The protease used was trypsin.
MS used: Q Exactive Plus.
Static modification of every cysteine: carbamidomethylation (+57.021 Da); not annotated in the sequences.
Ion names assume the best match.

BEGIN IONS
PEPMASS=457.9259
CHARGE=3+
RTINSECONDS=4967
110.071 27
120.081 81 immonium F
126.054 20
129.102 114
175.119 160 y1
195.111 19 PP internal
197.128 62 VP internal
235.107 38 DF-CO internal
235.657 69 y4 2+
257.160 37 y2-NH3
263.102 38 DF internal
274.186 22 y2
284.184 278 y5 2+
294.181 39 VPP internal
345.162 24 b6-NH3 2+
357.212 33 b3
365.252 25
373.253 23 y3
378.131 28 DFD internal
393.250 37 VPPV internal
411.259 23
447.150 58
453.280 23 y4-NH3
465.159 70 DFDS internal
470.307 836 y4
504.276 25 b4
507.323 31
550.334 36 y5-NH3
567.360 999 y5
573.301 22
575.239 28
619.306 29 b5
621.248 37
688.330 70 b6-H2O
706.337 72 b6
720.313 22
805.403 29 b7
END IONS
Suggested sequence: LKDFDSVPPVVR [99%]
Modified residues: none
Formula: C63H102N16O18
Monoisotopic mass: 1370.7558 Da
Precursor mass error: +0.1 ppm
Share of listed intensity explained: 89%
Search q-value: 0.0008
Measured neutral mass: 1370.756 Da
Peptide ends: one end was not made by the enzyme